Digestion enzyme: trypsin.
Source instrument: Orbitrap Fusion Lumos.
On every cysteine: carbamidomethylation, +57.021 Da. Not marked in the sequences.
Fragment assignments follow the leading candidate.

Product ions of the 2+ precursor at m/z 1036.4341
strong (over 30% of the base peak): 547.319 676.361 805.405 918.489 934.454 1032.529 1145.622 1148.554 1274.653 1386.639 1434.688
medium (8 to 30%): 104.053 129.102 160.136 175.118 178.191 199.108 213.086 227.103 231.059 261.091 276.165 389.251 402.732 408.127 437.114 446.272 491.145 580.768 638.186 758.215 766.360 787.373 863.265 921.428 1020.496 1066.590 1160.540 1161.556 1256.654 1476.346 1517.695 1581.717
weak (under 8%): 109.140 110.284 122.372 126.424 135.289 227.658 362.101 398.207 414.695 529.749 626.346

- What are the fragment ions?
  104.05  immonium M
175.12  y1
231.06  b2
261.09  int ME
276.17  y2
362.10  b3
389.25  y3
408.13  int MEM[+15.9949]
437.11  int EM[+15.9949]C
446.27  y4
491.15  b4
547.32  y5
638.19  b5
676.36  y6
805.41  y7
918.49  y8
1032.53  y9
1145.62  y10
1256.65  y11-H2O
1274.65  y11
1434.69  y12
1581.72  y13

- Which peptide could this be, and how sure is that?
  DDMEM[+15.9949]CELNLEETGLTR (very high, 99%)

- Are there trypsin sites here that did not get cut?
  It has none.

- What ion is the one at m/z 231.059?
  m/z 231.059 corresponds to b2, i.e. the first 2 residues (DD), charge 1+.

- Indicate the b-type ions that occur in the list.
  b2, b3, b4 and b5.